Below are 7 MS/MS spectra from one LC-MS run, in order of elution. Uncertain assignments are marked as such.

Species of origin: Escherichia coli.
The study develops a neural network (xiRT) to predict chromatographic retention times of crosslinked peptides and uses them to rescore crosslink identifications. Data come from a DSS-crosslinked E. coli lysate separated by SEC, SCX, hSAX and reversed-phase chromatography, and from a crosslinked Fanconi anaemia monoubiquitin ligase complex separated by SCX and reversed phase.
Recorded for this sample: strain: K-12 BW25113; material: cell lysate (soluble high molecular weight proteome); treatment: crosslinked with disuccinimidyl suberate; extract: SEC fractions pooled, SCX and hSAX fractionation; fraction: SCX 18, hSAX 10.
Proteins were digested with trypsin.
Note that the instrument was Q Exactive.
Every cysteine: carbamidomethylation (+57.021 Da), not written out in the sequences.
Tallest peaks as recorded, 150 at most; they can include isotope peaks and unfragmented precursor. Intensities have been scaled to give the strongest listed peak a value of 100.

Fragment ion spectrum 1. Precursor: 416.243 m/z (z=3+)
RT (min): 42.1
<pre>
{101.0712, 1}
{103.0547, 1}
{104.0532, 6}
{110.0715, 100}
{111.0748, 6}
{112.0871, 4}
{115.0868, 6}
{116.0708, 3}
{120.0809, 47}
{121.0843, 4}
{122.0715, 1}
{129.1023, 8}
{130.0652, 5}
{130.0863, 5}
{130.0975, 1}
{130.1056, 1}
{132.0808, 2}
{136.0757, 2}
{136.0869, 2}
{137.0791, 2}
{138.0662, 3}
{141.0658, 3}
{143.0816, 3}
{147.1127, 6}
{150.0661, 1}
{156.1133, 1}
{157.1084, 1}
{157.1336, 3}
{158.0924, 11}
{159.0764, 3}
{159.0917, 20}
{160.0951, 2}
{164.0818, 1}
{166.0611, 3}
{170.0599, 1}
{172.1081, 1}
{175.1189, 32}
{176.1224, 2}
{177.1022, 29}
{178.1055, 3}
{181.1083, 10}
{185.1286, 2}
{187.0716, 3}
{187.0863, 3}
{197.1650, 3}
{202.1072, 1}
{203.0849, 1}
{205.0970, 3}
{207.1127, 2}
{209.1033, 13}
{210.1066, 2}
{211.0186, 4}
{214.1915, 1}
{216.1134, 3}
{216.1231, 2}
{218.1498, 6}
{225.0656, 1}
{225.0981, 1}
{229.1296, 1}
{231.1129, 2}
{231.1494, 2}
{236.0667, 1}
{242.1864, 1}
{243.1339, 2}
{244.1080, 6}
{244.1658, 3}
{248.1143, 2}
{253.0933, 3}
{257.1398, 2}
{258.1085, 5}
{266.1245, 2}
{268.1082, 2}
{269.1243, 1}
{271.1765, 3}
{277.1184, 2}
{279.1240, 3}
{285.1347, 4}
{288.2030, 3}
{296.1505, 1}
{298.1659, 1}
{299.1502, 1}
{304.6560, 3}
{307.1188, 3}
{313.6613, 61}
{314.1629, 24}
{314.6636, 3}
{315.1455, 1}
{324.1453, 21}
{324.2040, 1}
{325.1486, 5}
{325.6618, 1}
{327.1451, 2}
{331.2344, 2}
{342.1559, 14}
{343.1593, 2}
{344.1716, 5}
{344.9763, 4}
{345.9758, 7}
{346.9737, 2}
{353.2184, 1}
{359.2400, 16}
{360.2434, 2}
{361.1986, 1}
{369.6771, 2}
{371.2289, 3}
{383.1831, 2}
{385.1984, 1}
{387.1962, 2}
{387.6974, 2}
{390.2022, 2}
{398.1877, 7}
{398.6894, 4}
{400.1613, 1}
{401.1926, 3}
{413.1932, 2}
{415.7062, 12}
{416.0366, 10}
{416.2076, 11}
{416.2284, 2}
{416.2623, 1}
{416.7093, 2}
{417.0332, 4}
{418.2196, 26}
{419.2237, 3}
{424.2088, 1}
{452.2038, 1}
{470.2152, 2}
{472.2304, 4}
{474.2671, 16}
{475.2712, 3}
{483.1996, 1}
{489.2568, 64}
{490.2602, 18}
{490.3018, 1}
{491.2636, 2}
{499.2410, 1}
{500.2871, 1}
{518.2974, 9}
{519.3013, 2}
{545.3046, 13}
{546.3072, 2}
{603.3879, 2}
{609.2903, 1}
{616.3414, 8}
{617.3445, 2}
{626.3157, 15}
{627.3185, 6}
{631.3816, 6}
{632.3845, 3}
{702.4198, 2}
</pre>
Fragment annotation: 175.1189 y1 +R | 288.2030 y2 +L | 359.2400 y3 +A | 474.2671 y4 +D | 545.3046 y5 +A | 616.3414 y6 +A | 242.1864 b2 +KL | 371.2289 b3 +E | 518.2974 b4 +F | 631.3816 b5 +L | 702.4198 b6 +A | 157.1084 y1-H2O | 158.0924 y1-NH3 | 271.1765 y2-NH3 | 353.2184 b3-H2O | 500.2871 b4-H2O | 214.1915 a2 | 490.3018 a4 | 603.3879 a5 | 258.1085 internal AAD | 390.2022 internal LEF | 112.0871 immonium R-NH3 | 120.0809 immonium F | 121.0843 immonium F isotope | 176.1224 y1 isotope | 360.2434 y3 isotope | 475.2712 y4 isotope | 519.3013 b4 isotope | 546.3072 y5 isotope | 617.3445 y6 isotope | 632.3845 b5 isotope
Possible peptides:
- KLEFLAADALR (firm)
Molecular formula: C57H95N15O16; Organism: Escherichia coli

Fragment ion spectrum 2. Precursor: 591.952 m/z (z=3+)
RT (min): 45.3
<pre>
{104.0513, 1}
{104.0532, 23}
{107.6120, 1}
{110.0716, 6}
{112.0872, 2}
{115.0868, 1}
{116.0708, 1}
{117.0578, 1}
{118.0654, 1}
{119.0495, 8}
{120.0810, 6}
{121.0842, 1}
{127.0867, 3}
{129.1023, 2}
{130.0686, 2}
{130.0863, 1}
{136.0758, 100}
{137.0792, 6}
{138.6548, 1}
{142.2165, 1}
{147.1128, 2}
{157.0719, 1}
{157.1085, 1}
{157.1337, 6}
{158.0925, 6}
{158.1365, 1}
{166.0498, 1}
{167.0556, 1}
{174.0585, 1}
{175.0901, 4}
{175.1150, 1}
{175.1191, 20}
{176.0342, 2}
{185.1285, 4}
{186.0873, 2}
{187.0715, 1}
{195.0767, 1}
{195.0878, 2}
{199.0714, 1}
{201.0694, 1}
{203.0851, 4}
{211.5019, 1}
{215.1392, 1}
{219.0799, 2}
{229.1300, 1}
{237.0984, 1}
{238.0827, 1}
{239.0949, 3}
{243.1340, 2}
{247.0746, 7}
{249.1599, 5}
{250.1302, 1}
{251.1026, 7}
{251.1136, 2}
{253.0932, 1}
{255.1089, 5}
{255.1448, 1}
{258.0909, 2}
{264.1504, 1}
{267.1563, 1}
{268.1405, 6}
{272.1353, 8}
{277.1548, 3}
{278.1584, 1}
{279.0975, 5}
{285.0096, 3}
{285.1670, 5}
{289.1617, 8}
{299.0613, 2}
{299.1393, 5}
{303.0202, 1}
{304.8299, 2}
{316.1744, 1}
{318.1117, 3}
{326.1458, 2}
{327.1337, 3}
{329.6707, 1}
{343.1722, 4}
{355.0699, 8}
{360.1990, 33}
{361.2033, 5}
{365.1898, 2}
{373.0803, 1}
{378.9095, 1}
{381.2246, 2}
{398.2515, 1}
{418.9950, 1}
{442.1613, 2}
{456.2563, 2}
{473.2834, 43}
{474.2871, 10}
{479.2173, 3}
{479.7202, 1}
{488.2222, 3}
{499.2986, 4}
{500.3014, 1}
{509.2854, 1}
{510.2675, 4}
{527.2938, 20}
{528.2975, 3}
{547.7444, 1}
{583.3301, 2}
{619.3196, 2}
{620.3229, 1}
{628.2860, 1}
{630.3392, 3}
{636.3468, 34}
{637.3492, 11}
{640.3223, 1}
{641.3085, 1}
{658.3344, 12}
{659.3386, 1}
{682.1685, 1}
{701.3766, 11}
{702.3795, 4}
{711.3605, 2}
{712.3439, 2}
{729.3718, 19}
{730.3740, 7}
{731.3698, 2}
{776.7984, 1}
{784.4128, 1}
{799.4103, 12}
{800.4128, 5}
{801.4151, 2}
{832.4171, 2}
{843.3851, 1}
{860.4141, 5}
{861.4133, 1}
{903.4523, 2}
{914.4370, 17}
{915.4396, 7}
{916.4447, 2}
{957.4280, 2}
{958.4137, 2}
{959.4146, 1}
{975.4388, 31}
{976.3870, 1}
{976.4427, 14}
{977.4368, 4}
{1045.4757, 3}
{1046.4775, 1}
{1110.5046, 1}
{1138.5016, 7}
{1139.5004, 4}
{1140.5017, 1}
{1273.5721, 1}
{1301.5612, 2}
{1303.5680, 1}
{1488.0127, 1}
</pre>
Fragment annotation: 175.1191 y1 +R | 289.1617 y2 +N | 360.1990 y3 +A | 473.2834 y4 +L | 636.3468 y5 +Y | 799.4103 y6 +Y | 914.4370 y7 +D | 1045.4757 y8 +M | 285.1670 b2 +QR | 398.2515 b3 +L | 527.2938 b4 +E | 264.1504 b4 2+ | 658.3344 b5 +M | 329.6707 b5 2+ | 729.3718 b6 +A | 365.1898 b6 2+ | 860.4141 b7 +M | 975.4388 b8 +D | 488.2222 b8 2+ | 1138.5016 b9 +Y | 1301.5612 b10 +Y | 157.1085 y1-H2O | 158.0925 y1-NH3 | 272.1353 y2-NH3 | 343.1722 y3-NH3 | 456.2563 y4-NH3 | 619.3196 y5-NH3 | 267.1563 b2-H2O | 268.1405 b2-NH3 | 381.2246 b3-NH3 | 509.2854 b4-H2O | 510.2675 b4-NH3 | 255.1448 b4-H2O 2+ | 640.3223 b5-H2O | 641.3085 b5-NH3 | 711.3605 b6-H2O | 712.3439 b6-NH3 | 843.3851 b7-NH3 | 957.4280 b8-H2O | 958.4137 b8-NH3 | 479.2173 b8-H2O 2+ | 499.2986 a4 | 630.3392 a5 | 701.3766 a6 | 832.4171 a7 | 1110.5046 a9 | 1273.5721 a10 | 157.1337 internal LA-CO | 175.0901 internal MA-CO | 185.1285 internal LA | 186.0873 internal AN | 203.0851 internal MA | 215.1392 internal LE-CO | 219.0799 internal MD-CO | 243.1340 internal LE | 247.0746 internal MD | 249.1599 internal YL-CO | 251.1026 internal DY-CO | 277.1548 internal YL | 279.0975 internal DY | 299.1393 internal YY-CO | 318.1117 internal AMD | 327.1337 internal YY | 442.1613 internal DYY | 104.0532 immonium M | 112.0872 immonium R-NH3 | 136.0758 immonium Y | 137.0792 immonium Y isotope | 158.1365 internal LA-CO isotope | 278.1584 internal YL isotope | 361.2033 y3 isotope | 474.2871 y4 isotope | 479.7202 b8-H2O 2+ isotope | 500.3014 a4 isotope | 528.2975 b4 isotope | 620.3229 y5-NH3 isotope | 637.3492 y5 isotope | 659.3386 b5 isotope | 702.3795 a6 isotope | 730.3740 b6 isotope | 800.4128 y6 isotope | 801.4151 y6 2nd isotope | 861.4133 b7 isotope | 915.4396 y7 isotope | 916.4447 y7 2nd isotope | 959.4146 b8-NH3 isotope | 976.4427 b8 isotope | 1046.4775 y8 isotope | 1139.5004 b9 isotope | 1140.5017 b9 2nd isotope
Possible peptides:
- QRLEMAMDYYLANR (firm)
Molecular formula: C76H120N22O23S2; Organism: Escherichia coli

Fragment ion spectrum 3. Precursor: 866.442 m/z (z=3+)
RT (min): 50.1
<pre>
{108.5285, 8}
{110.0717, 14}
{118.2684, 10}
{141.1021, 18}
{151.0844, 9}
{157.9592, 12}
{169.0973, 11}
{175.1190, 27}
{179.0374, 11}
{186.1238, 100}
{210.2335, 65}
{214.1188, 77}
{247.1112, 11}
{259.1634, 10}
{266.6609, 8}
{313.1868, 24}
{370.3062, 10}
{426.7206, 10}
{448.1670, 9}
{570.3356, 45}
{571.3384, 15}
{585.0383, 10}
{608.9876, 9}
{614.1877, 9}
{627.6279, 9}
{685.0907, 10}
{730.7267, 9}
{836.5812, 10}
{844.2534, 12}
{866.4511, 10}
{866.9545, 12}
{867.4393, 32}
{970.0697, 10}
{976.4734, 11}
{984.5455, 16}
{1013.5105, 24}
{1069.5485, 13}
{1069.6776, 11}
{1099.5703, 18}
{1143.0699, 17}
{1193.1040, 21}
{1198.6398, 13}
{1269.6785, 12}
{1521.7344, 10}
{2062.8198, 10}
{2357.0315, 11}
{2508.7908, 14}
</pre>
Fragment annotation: 175.1190 y1 +R | 570.3356 y5 | 984.5455 y9 | 1099.5703 y10 +D | 1198.6398 y11 +V | 1269.6785 y12 +A | 1069.5485 y20 2+ | 1143.0699 y21 2+ +M[+15.9949] | 214.1188 b2 +NV | 313.1868 b3 +V | 186.1238 a2 | 141.1021 internal PA-CO | 169.0973 internal PA | 247.1112 internal VM[+15.9949] | 110.0717 immonium H | 571.3384 y5 isotope
Possible peptides:
- NVVM[+15.9949]ITAQNHGFAVDEATLPANLR (good)
Molecular formula: C112H181N33O36S; Organism: Escherichia coli

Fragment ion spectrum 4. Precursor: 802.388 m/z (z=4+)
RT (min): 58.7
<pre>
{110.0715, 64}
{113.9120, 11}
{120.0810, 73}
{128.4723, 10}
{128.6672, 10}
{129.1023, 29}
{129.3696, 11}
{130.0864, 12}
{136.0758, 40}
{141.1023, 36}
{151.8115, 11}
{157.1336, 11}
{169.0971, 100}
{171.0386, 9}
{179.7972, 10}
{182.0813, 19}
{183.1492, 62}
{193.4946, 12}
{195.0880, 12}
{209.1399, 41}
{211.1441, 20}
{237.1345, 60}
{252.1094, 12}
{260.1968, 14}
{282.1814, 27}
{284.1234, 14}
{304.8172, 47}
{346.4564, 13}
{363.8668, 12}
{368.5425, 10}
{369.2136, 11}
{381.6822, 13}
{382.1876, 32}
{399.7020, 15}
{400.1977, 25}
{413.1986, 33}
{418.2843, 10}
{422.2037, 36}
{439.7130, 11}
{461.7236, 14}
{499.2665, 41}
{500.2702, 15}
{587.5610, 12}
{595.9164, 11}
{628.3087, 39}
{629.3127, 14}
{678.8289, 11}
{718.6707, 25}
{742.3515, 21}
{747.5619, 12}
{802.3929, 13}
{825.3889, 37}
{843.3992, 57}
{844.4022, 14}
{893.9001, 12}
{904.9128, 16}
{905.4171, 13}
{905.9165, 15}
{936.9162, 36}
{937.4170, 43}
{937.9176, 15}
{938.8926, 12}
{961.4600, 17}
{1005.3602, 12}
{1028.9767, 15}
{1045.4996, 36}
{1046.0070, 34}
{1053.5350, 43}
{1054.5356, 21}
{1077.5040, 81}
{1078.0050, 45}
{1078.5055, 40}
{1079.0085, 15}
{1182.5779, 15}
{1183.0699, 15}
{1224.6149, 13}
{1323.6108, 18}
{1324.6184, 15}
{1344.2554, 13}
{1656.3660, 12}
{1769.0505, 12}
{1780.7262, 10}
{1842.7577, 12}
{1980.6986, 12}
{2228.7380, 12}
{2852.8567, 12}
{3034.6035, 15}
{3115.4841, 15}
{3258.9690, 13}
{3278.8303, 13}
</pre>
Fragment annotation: 260.1968 y2 +LK | 1323.6108 y11 | 936.9162 y16 2+ | 1028.9767 y18 2+ +AI | 1077.5040 y19 2+ +P | 718.6707 y19 3+ | 1182.5779 y21 2+ +PL | 237.1345 b2 +HV | 400.1977 b3 +Y | 499.2665 b4 +V | 628.3087 b5 +E | 742.3515 b6 +N | 843.3992 b7 +T | 422.2037 b7 2+ | 1053.5350 b9 +PL | 129.1023 y1-H2O | 130.0864 y1-NH3 | 904.9128 y16-CH4SO 2+ | 1045.4996 y19-CH4SO 2+ | 382.1876 b3-H2O | 825.3889 b7-H2O | 413.1986 b7-H2O 2+ | 461.7236 b8-H2O 2+ | 209.1399 a2 | 802.3929 prec 4+ | 141.1023 internal PA-CO | 169.0971 internal PA | 183.1492 internal PL-CO | 195.0880 internal GH | 211.1441 internal PL | 282.1814 internal LPA | 369.2136 internal PAIS | 110.0715 immonium H | 120.0810 immonium F | 136.0758 immonium Y | 500.2702 b4 isotope | 629.3127 b5 isotope | 844.4022 b7 isotope | 905.4171 y16-CH4SO 2+ isotope | 905.9165 y16-CH4SO 2+ 2nd isotope | 937.4170 y16 2+ isotope | 937.9176 y16 2+ 2nd isotope | 1046.0070 y19-CH4SO 2+ isotope | 1054.5356 b9 isotope | 1078.0050 y19 2+ isotope | 1078.5055 y19 2+ 2nd isotope | 1079.0085 y19 2+ 3rd isotope | 1183.0699 y21 2+ isotope | 1324.6184 y11 isotope
Possible peptides:
- HVYVENTPLPAISDM[+15.9949]SIGHAM[+15.9949]EFFNNLK (good)
Molecular formula: C143H216N36O44S2; Organism: Escherichia coli

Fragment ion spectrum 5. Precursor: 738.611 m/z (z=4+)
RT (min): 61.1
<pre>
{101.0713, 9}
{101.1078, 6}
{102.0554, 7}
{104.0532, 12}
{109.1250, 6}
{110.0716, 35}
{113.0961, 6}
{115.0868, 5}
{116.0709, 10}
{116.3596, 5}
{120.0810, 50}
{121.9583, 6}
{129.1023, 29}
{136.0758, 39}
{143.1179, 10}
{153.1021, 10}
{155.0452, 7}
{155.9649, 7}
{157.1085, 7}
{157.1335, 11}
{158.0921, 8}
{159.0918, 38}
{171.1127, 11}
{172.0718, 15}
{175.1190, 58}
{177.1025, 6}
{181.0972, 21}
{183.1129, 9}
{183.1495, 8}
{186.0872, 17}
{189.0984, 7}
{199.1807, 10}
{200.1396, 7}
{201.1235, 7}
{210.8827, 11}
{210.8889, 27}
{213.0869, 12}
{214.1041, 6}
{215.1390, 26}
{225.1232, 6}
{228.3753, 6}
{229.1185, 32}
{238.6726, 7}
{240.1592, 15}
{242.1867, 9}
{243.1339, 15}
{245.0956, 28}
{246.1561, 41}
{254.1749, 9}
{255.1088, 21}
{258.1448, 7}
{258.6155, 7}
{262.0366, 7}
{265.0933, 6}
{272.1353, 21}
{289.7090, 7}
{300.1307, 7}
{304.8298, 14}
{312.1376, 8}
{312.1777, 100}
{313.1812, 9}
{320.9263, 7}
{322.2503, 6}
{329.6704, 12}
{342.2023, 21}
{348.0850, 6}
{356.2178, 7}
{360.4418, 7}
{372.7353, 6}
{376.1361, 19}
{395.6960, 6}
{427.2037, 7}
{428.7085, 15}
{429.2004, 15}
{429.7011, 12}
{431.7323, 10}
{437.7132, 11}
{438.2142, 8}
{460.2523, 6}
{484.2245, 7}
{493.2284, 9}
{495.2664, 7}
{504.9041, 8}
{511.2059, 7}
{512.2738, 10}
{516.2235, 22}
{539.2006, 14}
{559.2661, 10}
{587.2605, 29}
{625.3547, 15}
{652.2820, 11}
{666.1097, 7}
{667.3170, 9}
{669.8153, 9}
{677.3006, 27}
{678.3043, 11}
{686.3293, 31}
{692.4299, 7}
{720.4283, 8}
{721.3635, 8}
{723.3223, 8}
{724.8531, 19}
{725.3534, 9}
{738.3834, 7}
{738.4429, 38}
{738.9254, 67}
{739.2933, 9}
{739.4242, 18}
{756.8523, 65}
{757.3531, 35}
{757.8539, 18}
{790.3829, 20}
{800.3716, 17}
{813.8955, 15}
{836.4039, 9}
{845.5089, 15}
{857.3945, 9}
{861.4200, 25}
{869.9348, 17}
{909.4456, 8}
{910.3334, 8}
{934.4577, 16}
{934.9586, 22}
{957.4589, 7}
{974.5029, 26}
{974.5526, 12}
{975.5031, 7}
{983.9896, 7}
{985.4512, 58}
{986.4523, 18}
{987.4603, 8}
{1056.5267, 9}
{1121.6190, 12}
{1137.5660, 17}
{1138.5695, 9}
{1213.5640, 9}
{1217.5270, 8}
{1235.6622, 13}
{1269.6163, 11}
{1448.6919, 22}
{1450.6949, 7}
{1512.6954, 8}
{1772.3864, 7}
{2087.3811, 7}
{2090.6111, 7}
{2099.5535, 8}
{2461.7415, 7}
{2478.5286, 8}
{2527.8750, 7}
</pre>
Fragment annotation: 175.1190 y1 +R | 312.1777 y2 +H | 427.2037 y3 +D | 214.1041 y3 2+ | 677.3006 y5 +SY | 790.3829 y6 +L | 395.6960 y6 2+ | 861.4200 y7 +A | 974.5029 y8 +L | 1137.5660 y9 +Y | 1512.6954 y12 +PMM[+15.9949] | 756.8523 y12 2+ | 504.9041 y12 3+ | 869.9348 y14 2+ +IL | 934.4577 y15 2+ +E | 983.9896 y16 2+ +V | 272.1353 b2 +DR | 516.2235 b4 +PM[+15.9949] | 258.6155 b4 2+ | 587.2605 b5 +A | 686.3293 b6 +V | 800.3716 b7 +N | 857.3945 b8 +G | 429.2004 b8 2+ | 985.4512 b9 +Q | 493.2284 b9 2+ | 1213.5640 b11 +VE | 157.1085 y1-H2O | 158.0921 y1-NH3 | 1448.6919 y12-CH4SO | 724.8531 y12-CH4SO 2+ | 255.1088 b2-NH3 | 484.2245 b9-H2O 2+ | 559.2661 a5 | 957.4589 a9 | 143.1179 internal AV-CO | 171.1127 internal AV | 172.0718 internal NG | 183.1129 internal LS-H2O | 186.0872 internal GQ | 201.1235 internal LS | 215.1390 internal EI-CO | 225.1232 internal EI-H2O | 229.1185 internal VE | 243.1339 internal EI | 245.0956 internal PM[+15.9949] | 300.1307 internal NGQ | 342.2023 internal VEI | 356.2178 internal EIL | 376.1361 internal PMM[+15.9949] | 539.2006 internal PMM[+15.9949]Y | 652.2820 internal PMM[+15.9949]YL | 723.3223 internal PMM[+15.9949]YLA | 101.0713 immonium Q | 102.0554 immonium E | 104.0532 immonium M | 110.0716 immonium H | 136.0758 immonium Y | 313.1812 y2 isotope | 429.7011 b8 2+ isotope | 678.3043 y5 isotope | 725.3534 y12-CH4SO 2+ isotope | 757.3531 y12 2+ isotope | 757.8539 y12 2+ 2nd isotope | 934.9586 y15 2+ isotope | 975.5031 y8 isotope | 986.4523 b9 isotope | 987.4603 b9 2nd isotope | 1138.5695 y9 isotope
Possible peptides:
- DRPM[+15.9949]AVNGQVEILPMM[+15.9949]YLALSYDHR (tentative)
- DRPM[+15.9949]AVNGQVEILPM[+15.9949]MYLALSYDHR (tentative)
Organism: Escherichia coli

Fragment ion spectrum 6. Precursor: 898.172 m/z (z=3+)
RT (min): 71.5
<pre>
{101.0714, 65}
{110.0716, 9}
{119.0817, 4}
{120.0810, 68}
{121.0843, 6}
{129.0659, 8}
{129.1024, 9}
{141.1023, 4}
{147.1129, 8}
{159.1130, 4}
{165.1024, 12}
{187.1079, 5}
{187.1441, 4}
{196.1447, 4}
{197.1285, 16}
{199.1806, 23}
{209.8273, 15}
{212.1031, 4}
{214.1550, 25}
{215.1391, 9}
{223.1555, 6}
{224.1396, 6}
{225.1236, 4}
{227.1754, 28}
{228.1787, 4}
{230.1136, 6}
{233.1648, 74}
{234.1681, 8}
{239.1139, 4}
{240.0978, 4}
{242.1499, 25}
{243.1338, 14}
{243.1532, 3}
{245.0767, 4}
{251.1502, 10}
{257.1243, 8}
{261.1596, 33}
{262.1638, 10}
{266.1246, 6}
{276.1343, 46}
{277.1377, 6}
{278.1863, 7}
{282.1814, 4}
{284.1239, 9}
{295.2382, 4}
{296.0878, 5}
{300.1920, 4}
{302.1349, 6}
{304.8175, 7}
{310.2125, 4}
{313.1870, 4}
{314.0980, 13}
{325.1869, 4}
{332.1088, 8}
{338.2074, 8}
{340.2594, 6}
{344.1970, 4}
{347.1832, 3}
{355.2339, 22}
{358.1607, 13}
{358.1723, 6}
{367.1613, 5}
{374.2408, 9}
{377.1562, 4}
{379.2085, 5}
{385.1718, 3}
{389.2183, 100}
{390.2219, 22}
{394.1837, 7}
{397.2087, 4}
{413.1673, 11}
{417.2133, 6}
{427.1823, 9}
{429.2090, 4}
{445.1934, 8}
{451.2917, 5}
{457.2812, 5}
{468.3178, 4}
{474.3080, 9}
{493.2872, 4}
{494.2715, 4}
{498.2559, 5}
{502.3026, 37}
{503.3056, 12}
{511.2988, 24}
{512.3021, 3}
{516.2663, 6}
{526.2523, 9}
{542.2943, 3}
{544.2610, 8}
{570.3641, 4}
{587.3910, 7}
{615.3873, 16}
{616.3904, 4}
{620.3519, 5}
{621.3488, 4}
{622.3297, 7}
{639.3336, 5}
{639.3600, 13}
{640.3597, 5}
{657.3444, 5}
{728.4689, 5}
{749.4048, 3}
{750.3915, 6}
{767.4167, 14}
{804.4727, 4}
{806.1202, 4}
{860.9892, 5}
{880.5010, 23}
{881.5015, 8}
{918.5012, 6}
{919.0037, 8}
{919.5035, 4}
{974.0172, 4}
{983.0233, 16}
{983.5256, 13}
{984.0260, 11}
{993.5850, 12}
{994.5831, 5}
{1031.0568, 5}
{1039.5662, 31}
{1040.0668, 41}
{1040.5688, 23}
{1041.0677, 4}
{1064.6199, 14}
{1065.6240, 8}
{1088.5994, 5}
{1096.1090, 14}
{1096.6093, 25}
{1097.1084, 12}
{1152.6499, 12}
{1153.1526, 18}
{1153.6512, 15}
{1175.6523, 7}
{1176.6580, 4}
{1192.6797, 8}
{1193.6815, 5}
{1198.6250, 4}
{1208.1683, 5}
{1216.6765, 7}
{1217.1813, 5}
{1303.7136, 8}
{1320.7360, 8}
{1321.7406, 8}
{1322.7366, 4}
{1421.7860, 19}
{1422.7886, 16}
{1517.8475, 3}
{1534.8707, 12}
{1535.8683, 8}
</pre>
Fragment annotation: 147.1129 y1 +K | 374.2408 y3 +LN | 511.2988 y4 +H | 639.3600 y5 +Q | 767.4167 y6 +Q | 880.5010 y7 +L | 993.5850 y8 +L | 1064.6199 y9 +A | 1192.6797 y10 +Q | 1320.7360 y11 +Q | 1421.7860 y12 +T | 1534.8707 y13 +L | 860.9892 y15 2+ +SV | 918.5012 y16 2+ +D | 983.0233 y17 2+ +E | 1039.5662 y18 2+ +I | 1096.1090 y19 2+ +I | 1152.6499 y20 2+ +L | 261.1596 b2 +LF | 389.2183 b3 +Q | 502.3026 b4 +L | 615.3873 b5 +I | 728.4689 b6 +I | 1216.6765 b21 2+ | 129.1024 y1-H2O | 493.2872 y4-H2O | 494.2715 y4-NH3 | 622.3297 y5-NH3 | 750.3915 y6-NH3 | 1175.6523 y10-NH3 | 1303.7136 y11-NH3 | 1517.8475 y13-NH3 | 974.0172 y17-H2O 2+ | 1031.0568 y18-NH3 2+ | 1208.1683 b21-NH3 2+ | 233.1648 a2 | 474.3080 a4 | 587.3910 a5 | 159.1130 internal SV-CO | 187.1079 internal SV | 187.1441 internal LT-CO | 197.1285 internal LT-H2O | 199.1806 internal LI-CO | 212.1031 internal TQ-H2O | 214.1550 internal QL-CO | 215.1391 internal LT | 223.1555 internal HL-CO | 225.1236 internal IE-H2O | 227.1754 internal LI | 230.1136 internal TQ | 242.1499 internal QL | 243.1338 internal IE | 245.0767 internal ED | 251.1502 internal HL | 257.1243 internal QQ | 266.1246 internal QH | 276.1343 internal FQ | 282.1814 internal SVL-H2O | 284.1239 internal DSV-H2O | 300.1920 internal SVL | 302.1349 internal DSV | 313.1870 internal QAL | 314.0980 internal EDS-H2O | 332.1088 internal EDS | 340.2594 internal LII | 355.2339 internal QLI | 358.1607 internal IED | 358.1723 internal TQQ | 379.2085 internal QHL | 394.1837 internal QQH | 429.2090 internal TQQA | 445.1934 internal IEDS | 468.3178 internal QLII | 101.0714 immonium Q | 110.0716 immonium H | 120.0810 immonium F | 121.0843 immonium F isotope | 228.1787 internal LI isotope | 234.1681 a2 isotope | 243.1532 internal QL isotope | 262.1638 b2 isotope | 277.1377 internal FQ isotope | 390.2219 b3 isotope | 503.3056 b4 isotope | 512.3021 y4 isotope | 616.3904 b5 isotope | 640.3597 y5 isotope | 881.5015 y7 isotope | 919.0037 y16 2+ isotope | 919.5035 y16 2+ 2nd isotope | 983.5256 y17 2+ isotope | 984.0260 y17 2+ 2nd isotope | 994.5831 y8 isotope | 1040.0668 y18 2+ isotope | 1040.5688 y18 2+ 2nd isotope | 1041.0677 y18 2+ 3rd isotope | 1065.6240 y9 isotope | 1096.6093 y19 2+ isotope | 1097.1084 y19 2+ 2nd isotope | 1153.1526 y20 2+ isotope | 1153.6512 y20 2+ 2nd isotope | 1176.6580 y10-NH3 isotope | 1193.6815 y10 isotope | 1217.1813 b21 2+ isotope | 1321.7406 y11 isotope | 1322.7366 y11 2nd isotope | 1422.7886 y12 isotope | 1535.8683 y13 isotope
Possible peptides:
- LFQLIIEDSVLTQQALLQQHLNK (firm)
Molecular formula: C122H202N32O36; Organism: Escherichia coli

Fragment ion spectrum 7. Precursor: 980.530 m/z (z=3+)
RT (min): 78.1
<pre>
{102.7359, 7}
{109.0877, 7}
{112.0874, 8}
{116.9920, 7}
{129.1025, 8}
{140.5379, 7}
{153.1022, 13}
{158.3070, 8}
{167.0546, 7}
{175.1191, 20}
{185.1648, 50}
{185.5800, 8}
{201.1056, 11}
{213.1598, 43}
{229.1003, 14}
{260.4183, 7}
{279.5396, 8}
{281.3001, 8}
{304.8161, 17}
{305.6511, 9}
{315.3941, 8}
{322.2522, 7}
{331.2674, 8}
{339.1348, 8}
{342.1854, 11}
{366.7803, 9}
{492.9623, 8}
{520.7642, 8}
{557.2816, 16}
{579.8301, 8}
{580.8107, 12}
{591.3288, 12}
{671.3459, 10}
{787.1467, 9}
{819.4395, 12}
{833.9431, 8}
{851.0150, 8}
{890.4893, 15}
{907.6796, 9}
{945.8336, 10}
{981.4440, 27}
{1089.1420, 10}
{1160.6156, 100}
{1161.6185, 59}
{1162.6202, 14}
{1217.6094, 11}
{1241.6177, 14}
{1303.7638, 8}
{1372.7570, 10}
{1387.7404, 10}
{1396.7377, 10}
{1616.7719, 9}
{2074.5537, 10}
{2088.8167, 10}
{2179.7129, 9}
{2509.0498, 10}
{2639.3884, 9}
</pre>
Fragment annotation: 175.1191 y1 +R | 591.3288 y5 | 819.4395 y7 +VE | 1160.6156 y10 +PML | 580.8107 y10 2+ | 1387.7404 y12 +NI | 213.1598 b2 +IV | 557.2816 b9 2+ | 1396.7377 b12 +VIA | 833.9431 b15 2+ +GVN | 890.4893 b16 2+ +I | 185.1648 a2 | 201.1056 internal PM-CO | 229.1003 internal PM | 342.1854 internal IPM | 671.3459 internal PMLVET | 112.0874 immonium R-NH3 | 1161.6185 y10 isotope | 1162.6202 y10 2nd isotope
Possible peptides:
- IVVDKEHYEVIAGVNIPMLVETLMAR (good)
Molecular formula: C132H219N33O38S2; Organism: Escherichia coli